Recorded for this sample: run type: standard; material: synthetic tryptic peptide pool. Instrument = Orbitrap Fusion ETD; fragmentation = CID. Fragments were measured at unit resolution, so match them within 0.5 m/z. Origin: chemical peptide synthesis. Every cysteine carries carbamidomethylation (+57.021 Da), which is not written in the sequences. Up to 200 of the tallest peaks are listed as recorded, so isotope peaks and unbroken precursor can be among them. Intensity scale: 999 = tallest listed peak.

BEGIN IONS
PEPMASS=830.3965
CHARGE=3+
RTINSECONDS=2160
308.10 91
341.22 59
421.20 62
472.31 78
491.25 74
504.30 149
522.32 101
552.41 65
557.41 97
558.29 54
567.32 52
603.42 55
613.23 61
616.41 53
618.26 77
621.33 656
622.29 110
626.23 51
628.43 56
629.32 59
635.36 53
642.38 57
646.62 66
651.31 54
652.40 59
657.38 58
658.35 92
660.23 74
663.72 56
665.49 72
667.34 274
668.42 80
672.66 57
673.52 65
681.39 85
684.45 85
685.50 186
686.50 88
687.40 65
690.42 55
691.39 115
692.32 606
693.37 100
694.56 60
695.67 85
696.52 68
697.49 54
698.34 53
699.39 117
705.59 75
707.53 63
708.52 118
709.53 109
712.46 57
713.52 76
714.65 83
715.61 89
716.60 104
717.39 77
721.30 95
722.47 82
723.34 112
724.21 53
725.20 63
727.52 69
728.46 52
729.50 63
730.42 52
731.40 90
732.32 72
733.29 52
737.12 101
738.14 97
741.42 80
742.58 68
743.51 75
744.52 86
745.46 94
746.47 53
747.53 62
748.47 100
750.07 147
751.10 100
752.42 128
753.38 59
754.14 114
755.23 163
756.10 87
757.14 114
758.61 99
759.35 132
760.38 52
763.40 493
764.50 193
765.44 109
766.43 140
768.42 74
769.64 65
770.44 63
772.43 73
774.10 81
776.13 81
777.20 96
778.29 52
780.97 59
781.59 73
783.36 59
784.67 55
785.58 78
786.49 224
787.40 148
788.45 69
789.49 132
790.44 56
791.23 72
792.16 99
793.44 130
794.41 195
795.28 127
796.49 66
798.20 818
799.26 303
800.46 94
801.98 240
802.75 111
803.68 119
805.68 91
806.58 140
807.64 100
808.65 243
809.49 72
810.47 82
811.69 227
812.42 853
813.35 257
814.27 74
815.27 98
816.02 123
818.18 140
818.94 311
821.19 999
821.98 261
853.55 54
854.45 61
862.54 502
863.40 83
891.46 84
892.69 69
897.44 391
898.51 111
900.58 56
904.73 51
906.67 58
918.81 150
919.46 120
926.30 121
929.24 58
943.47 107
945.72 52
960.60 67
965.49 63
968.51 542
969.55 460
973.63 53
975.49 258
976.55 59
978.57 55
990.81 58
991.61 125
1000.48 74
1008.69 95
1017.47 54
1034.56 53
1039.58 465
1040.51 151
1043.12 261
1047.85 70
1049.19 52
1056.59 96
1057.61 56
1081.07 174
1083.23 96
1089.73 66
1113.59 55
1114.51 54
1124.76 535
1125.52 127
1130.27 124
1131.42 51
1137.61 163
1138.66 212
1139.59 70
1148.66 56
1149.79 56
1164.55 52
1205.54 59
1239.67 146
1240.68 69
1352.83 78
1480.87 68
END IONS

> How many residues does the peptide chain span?
21 residues long.

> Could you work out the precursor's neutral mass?
Neutral mass: 2488.168 Da; formula: (m/z − 1.00728) × 3.

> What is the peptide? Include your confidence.
1) QIYFTLESHENALHDAEIACK	0.99

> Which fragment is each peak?
798.20 -> y14(2+), 621.33 -> y11(2+), 1124.76 -> y19(2+), 862.54 -> y15(2+), 1043.12 -> y18(2+), 766.43 -> b6, 691.39 -> y6, 943.47 -> y8, 748.47 -> b6-H2O, 1056.59 -> y9 or b18(2+), 774.10 -> b13(2+), 491.25 -> y4, 552.41 -> b4

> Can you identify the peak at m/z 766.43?
Assignment for m/z 766.43: b6, i.e. the first 6 residues (QIYFTL), charge 1+.

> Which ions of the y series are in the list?
y4, y6, y8, y11, y14, y15, y18 and y19.

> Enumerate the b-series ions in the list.
b4, b6 and b13.